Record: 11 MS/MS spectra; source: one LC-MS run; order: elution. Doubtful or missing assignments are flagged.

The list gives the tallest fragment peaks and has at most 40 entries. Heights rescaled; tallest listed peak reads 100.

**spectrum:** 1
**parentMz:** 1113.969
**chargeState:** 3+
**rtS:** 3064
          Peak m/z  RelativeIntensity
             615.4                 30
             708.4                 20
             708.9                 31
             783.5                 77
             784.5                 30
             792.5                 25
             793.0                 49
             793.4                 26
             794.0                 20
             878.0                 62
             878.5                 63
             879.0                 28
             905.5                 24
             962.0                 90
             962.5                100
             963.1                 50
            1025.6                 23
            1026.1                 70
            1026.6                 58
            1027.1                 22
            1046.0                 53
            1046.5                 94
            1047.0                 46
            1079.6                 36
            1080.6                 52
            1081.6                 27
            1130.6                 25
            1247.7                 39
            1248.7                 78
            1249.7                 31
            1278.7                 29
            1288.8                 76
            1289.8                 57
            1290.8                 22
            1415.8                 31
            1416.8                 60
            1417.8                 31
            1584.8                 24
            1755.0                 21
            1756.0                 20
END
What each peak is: y4 at 615.4; y6 +PA at 783.5; y9 +PAQ(+0.98) at 1080.6; y11 +PA at 1248.7; y13 +PA at 1416.8; y13^2 at 708.9; y15 +PA at 1584.8; y15^2 at 793.0; y18^2 +GPA at 905.5; y21^2 +PGS at 1026.1; b10 at 1288.8; b16 at 1755.0; b16^2 at 878.5; b18^2 +PA at 962.5; b20^2 +PA at 1046.5; b25^2 at 1278.7; b22^2 or y24-NH3^2 at 1130.6; y6 iso1 at 784.5; y9 iso1 at 1081.6; y11 iso1 at 1249.7; b10 iso1 at 1289.8; y13 iso1 at 1417.8; b16 iso1 at 1756.0
Top hit: (+229.16)-GK(+229.16)AGPPPGPAPGSGPAPAPAPAPAQ(+0.98)PAPAAK(+229.16) picked at isotope +1
Confidence: more likely than not
Alternative assignments: (+229.16)-GK(+229.16)AGPPPGPAPGSGPAPAPAPAPAQPAPAAK(+229.16) picked at isotope +2 - less likely

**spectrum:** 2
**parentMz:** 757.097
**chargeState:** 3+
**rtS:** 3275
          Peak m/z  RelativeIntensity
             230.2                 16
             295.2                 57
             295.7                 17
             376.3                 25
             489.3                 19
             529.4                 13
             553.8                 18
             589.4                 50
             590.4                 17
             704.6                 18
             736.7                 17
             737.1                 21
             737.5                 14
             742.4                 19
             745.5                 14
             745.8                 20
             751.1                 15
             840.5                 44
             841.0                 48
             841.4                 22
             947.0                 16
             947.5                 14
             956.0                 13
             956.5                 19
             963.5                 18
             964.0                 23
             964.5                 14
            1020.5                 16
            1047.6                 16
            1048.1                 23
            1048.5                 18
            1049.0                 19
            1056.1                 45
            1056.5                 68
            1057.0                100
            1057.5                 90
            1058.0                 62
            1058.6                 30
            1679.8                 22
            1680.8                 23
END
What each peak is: y1 +K(+229.16) at 376.3; y3 +GR at 589.4; y3^2 at 295.2; y4 +D at 704.6; y7^2 +TTA at 489.3; y8^2 +E at 553.8; y13^2 at 964.0; b3 +(+229.16)-LGE at 529.4; b11 at 1679.8; b11^2 at 840.5; b13^2 +GR at 947.0; precursor-H2O^3 at 751.1; y3 iso1 at 590.4; b11 iso1 at 1680.8
Top hit: (+229.16)-LGEK(+229.16)FEETTADGRK(+229.16) picked at isotope +1
Confidence: almost certain
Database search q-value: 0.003

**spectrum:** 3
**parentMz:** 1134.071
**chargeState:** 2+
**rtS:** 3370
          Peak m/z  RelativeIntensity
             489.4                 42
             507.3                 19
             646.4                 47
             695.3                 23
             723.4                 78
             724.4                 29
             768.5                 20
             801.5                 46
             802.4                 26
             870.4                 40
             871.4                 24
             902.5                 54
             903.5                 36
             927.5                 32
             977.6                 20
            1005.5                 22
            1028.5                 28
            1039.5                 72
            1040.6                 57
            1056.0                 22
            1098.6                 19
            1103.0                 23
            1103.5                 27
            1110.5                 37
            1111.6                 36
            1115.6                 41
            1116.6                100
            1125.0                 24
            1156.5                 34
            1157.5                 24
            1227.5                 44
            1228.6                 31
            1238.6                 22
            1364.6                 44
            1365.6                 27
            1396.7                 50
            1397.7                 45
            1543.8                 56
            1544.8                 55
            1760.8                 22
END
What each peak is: y7 at 801.5; y8 +T at 902.5; y9 +H at 1039.5; y10 +A at 1110.5; y11 +Q at 1238.6; y13 +GT at 1396.7; y14 +F at 1543.8; b2 +(+229.16)-NY at 507.3; b4 +SE at 723.4; b5 +F at 870.4; b6 +G at 927.5; b7 +T at 1028.5; b8 +Q at 1156.5; b9 +A at 1227.5; b10 +H at 1364.6; a4 at 695.3; b4 iso1 at 724.4; y7 iso1 at 802.4; b5 iso1 at 871.4; y8 iso1 at 903.5; y9 iso1 at 1040.6; b8 iso1 at 1157.5; b9 iso1 at 1228.6; b10 iso1 at 1365.6; y13 iso1 at 1397.7; y14 iso1 at 1544.8
Top hit: (+229.16)-NYSEFGTQAHTGQLQSIR picked at isotope +1
Confidence: highly likely
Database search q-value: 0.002

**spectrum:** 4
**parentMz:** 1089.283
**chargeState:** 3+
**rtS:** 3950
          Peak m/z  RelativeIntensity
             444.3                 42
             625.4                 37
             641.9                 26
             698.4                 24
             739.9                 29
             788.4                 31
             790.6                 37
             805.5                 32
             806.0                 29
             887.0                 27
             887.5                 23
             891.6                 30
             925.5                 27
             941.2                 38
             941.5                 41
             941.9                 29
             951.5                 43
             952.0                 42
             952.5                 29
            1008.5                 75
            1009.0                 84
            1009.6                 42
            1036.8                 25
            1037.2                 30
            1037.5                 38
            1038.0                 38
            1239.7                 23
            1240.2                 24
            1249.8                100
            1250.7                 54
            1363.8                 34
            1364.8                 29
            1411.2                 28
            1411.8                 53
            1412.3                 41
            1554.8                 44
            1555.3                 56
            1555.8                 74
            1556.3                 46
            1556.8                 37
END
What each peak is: y3 +GK(+229.16)K(+229.16) at 790.6; y4 +T at 891.6; y7 +PNF at 1249.8; y7^2 at 625.4; y15^2 at 1239.7; y18^2 +SQE at 1411.8; y18^3 at 941.9; b2 +(+229.16)-VD at 444.3; b5 +SQE at 788.4; b6 +H at 925.5; b7^2 +K(+229.16) at 641.9; b8^2 +I at 698.4; b10^2 +TL at 805.5; b11^2 +Y at 887.0; b12^2 +E at 951.5; b13^2 +N(+0.98) at 1009.0; b9-H2O^2 at 739.9; y7 iso1 at 1250.7
Top hit: (+229.16)-VDSQEHK(+229.16)ITLYEN(+0.98)PNFTGK(+229.16)K(+229.16)
Confidence: about even
Alternative assignments: (+229.16)-VDSQEHK(+229.16)ITLYENPNFTGK(+229.16)K(+229.16) picked at isotope +1 - about even

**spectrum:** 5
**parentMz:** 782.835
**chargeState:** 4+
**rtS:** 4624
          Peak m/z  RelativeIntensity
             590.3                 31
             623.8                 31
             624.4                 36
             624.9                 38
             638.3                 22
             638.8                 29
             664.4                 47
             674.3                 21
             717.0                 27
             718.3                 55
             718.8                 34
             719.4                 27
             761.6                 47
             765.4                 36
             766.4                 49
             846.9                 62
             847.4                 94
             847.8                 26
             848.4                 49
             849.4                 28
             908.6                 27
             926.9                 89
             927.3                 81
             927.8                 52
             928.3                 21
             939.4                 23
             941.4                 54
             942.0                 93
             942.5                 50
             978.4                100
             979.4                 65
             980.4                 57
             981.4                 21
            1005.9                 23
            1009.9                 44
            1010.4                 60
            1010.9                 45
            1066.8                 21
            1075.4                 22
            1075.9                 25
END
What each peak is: y4 at 590.3; y5 +Q at 718.3; y6 +E at 847.4; y7 +M at 978.4; y10^2 +PSI at 638.3; y15^2 at 941.4; y16^2 +E at 1005.9; y17^3 +H at 717.0; b4 at 664.4; b9^2 at 623.8; b10^2 +T at 674.3; b13^2 +TED at 846.9; b14^2 +C(+57.02) at 926.9; b17^2 +PSI at 1075.9; y7 iso1 at 979.4
Top hit: (+229.16)-GDFN(+0.98)GQMHETTEDC(+57.02)PSIMEQFHMR picked at isotope +1
Confidence: highly likely

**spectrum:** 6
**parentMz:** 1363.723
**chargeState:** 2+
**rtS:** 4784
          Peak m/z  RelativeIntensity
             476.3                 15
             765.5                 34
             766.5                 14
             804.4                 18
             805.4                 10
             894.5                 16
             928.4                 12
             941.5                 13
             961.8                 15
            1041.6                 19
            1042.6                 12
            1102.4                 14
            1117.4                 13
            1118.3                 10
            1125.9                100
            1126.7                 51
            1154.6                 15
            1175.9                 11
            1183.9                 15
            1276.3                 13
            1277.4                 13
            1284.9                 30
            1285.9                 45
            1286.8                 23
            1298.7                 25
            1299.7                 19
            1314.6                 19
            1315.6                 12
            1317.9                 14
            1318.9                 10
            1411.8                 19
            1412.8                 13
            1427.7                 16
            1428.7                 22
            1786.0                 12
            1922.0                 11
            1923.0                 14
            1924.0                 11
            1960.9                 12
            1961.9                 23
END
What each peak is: y5 at 765.5; y6 +E at 894.5; y7 +F at 1041.6; y8 +L at 1154.6; y9 +C(+57.02) at 1314.6; y10 +L at 1427.7; y12 +HK(+229.16) at 1922.0; y12^2 at 961.8; y15^2 +AQE at 1125.9; b2 +(+229.16)-MD at 476.3; b5 +AQE at 804.4; b6 +H at 941.5; b7 +K(+229.16) at 1298.7; b8 +L at 1411.8; b12 at 1960.9; b16^2 at 1175.9; y5 iso1 at 766.5; b5 iso1 at 805.4; y7 iso1 at 1042.6; b7 iso1 at 1299.7; y9 iso1 at 1315.6; b8 iso1 at 1412.8; y12 iso1 at 1923.0
Top hit: (+229.16)-MDAQEHK(+229.16)LC(+57.02)LFEGANFK(+229.16) picked at isotope +1
Confidence: almost certain
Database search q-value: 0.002

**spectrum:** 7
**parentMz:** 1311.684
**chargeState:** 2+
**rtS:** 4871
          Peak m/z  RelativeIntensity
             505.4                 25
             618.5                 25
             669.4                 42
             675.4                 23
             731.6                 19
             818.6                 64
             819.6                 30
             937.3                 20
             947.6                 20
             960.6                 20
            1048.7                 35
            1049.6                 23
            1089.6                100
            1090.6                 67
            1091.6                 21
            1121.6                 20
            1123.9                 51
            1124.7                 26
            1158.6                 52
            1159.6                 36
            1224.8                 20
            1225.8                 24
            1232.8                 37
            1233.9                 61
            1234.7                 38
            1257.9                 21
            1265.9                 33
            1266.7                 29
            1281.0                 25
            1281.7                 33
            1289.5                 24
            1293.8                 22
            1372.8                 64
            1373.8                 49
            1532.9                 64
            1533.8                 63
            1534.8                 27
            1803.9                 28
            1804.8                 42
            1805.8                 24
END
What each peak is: y2 +EK(+229.16) at 505.4; y3 +L at 618.5; y4 +L at 731.6; y5 +S at 818.6; y6 +E at 947.6; y7 +T at 1048.7; y10 +PNL at 1372.8; y11 +C(+57.02) at 1532.9; b3 +(+229.16)-RC(+57.02)E at 675.4; b6 +LTA at 960.6; b7 +E at 1089.6; b13 at 1803.9; b17^2 at 1123.9; y5 iso1 at 819.6; y7 iso1 at 1049.6; b7 iso1 at 1090.6; y10 iso1 at 1373.8; y11 iso1 at 1533.8
Top hit: (+229.16)-RC(+57.02)ELTAEC(+57.02)PNLTESLLEK(+229.16) picked at isotope +1
Confidence: almost certain
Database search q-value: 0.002

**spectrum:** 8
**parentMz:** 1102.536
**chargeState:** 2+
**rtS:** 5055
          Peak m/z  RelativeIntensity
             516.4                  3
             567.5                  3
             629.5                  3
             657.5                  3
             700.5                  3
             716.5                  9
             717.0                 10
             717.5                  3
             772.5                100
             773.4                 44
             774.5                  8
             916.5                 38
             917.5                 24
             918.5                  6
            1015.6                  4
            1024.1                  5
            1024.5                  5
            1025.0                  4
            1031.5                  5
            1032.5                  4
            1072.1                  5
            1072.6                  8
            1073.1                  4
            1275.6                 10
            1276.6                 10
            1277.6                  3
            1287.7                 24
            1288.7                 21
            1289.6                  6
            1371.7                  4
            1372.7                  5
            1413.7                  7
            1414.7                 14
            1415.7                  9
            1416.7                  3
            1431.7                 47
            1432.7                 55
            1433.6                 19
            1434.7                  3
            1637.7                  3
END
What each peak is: y5 at 567.5; y7 +WY at 916.5; y8 +D at 1031.5; y8^2 at 516.4; y11 +PFR at 1431.7; y11^2 at 716.5; b4 at 657.5; b5 +D at 772.5; b9 at 1287.7; y11-H2O at 1413.7; y11-NH3 at 1414.7; a4 at 629.5; b5 iso1 at 773.4; y7 iso1 at 917.5; y8 iso1 at 1032.5; b9 iso1 at 1288.7; y11-NH3 iso1 at 1415.7
Top hit: (+229.16)-GPSWDPFRDWYPAHSR picked at isotope +1
Confidence: highly likely
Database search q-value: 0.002

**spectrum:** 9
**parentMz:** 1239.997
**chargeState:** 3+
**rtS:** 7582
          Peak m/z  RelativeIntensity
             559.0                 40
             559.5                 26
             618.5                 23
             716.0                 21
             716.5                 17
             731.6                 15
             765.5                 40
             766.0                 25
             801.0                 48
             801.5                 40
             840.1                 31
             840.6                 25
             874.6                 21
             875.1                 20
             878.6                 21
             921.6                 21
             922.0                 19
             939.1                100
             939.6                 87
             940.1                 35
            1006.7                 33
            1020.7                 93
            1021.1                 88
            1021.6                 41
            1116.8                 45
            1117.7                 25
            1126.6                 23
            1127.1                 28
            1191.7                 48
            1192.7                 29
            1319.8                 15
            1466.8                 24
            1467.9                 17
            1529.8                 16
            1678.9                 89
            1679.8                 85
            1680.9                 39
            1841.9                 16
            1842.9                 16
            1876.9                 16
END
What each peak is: y3 +LEK(+229.16) at 618.5; y4 +I at 731.6; y5 +F at 878.6; y6 +Q at 1006.7; y8 +GQ at 1191.7; y9 +Q at 1319.8; y10 +F at 1466.8; y12 +PD at 1678.9; y12^2 at 840.1; y13 +Y at 1841.9; y13^2 at 921.6; b6 at 1116.8; b6^2 at 559.0; b9^2 +GAW at 716.0; b10 +V at 1529.8; b10^2 at 765.5; b11^2 +A at 801.0; b12^2 +F at 874.6; b13 +E at 1876.9; b13^2 at 939.1; b14^2 +Y at 1020.7; b16^2 +PD at 1126.6; y8 iso1 at 1192.7; y10 iso1 at 1467.9; y12 iso1 at 1679.8; y13 iso1 at 1842.9
Top hit: (+229.16)-SVK(+229.16)VEN(+0.98)GAWVAFEYPDFQGQQFILEK(+229.16)
Confidence: highly likely
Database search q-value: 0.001

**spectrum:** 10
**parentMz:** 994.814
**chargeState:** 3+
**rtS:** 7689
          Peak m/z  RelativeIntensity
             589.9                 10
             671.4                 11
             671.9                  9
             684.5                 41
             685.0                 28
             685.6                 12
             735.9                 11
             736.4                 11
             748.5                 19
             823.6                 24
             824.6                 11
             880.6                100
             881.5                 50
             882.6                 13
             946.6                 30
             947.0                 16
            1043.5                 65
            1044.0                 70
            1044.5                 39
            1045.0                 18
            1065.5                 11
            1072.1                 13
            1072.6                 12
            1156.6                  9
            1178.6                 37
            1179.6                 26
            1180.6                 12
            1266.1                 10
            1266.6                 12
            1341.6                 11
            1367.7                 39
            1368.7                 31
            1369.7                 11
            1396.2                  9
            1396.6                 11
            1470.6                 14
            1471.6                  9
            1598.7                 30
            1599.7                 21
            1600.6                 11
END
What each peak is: y6 at 823.6; y7 +G at 880.6; y9 +YL at 1156.6; b5 at 748.5; b7 +WM at 1065.5; b8 +I at 1178.6; b8^2 at 589.9; b9 +Y at 1341.6; b9^2 at 671.4; b10 +E at 1470.6; b10^2 at 735.9; b11 +Q at 1598.7; y6 iso1 at 824.6; y7 iso1 at 881.5; b8 iso1 at 1179.6; b10 iso1 at 1471.6; b11 iso1 at 1599.7
Top hit: (+229.16)-VDSGC(+57.02)WMIYEQP(+15.99)NYLGPQYFLR picked at isotope +1
Confidence: about even
Alternative assignments: (+229.16)-VDSGC(+57.02)WM(+15.99)IYEQPNYLGPQYFLR picked at isotope +1 - about even

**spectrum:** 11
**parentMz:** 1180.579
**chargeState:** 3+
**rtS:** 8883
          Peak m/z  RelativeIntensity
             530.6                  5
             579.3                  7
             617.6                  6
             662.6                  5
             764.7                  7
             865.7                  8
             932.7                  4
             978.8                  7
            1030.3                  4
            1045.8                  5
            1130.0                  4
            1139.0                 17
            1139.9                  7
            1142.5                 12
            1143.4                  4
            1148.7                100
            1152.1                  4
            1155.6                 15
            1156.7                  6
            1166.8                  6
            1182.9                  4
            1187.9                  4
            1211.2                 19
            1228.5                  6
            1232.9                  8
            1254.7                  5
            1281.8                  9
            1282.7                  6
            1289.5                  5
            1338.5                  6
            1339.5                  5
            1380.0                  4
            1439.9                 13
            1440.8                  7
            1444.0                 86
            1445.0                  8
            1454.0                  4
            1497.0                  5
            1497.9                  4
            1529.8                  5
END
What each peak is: no assignments
Top hit: no peptide assigned

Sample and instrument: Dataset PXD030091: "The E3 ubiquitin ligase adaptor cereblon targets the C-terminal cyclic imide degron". The study covers Homo sapiens and Bos taurus. The sample: material: eye lens; extract: tryptic peptides, high-pH reversed-phase fraction; fraction: 4. The digesting enzyme was trypsin. Which instrument and fragmentation? Orbitrap Fusion Lumos and CID. Low-resolution MS/MS; allow 0.5 m/z on fragment masses.